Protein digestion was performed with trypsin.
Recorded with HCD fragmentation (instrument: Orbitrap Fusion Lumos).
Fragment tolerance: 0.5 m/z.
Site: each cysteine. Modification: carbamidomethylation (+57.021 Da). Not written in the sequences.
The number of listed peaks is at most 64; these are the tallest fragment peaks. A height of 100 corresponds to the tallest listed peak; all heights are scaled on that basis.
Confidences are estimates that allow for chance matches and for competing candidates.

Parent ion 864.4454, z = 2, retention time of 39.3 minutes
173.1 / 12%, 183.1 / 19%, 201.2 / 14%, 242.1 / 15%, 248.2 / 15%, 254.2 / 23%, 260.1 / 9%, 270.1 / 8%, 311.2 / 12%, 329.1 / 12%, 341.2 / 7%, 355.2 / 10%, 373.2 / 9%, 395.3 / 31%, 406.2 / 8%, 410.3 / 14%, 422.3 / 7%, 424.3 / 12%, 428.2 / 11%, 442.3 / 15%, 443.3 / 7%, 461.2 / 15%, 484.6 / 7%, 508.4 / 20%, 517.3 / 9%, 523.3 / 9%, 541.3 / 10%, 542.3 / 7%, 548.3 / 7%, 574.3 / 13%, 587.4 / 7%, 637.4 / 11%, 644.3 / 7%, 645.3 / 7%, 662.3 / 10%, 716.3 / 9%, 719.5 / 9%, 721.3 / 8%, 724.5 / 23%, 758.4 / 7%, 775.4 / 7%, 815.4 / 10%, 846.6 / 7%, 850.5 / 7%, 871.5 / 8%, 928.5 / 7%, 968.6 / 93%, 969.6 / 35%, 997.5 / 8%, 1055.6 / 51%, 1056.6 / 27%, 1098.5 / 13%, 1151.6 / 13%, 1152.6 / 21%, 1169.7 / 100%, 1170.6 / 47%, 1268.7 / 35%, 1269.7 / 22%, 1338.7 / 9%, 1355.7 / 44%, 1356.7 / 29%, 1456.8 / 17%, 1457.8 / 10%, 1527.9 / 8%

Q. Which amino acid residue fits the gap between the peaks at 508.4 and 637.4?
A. Measured gap 129.0 versus residue mass 129.0: a match to glutamate (E).

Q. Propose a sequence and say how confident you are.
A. LSATSVNSPFSEIFTK
P(correct): 99%
Competing matches: none

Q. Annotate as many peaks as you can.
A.
173.1: a(2)
183.1: b(2)-H2O
201.2: b(2)
248.2: y(2)
254.2: b(3)-H2O
355.2: b(4)-H2O
373.2: b(4)
395.3: y(3)
442.3: b(5)-H2O
508.4: y(4)
541.3: b(6)-H2O
637.4: y(5)
724.5: y(6)
871.5: y(7)
968.6: y(8)
969.6: y(8) isotope
1055.6: y(9)
1056.6: y(9) isotope
1151.6: y(10)-H2O
1152.6: y(10)-NH3
1169.7: y(10)
1170.6: y(10) isotope
1268.7: y(11)
1269.7: y(11) isotope
1338.7: y(12)-NH3
1355.7: y(12)
1356.7: y(12) isotope
1456.8: y(13)
1457.8: y(13) isotope
1527.9: y(14)

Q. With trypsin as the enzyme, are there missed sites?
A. No missed cleavages.

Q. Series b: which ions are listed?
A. b2 and b4.

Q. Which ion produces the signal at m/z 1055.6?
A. The peak at m/z 1055.6 is the ion y(9), which here means the last 9 residues (SPFSEIFTK), charge 1+.

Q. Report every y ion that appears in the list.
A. y2, y3, y4, y5, y6, y7, y8, y9, y10, y11, y12, y13 and y14.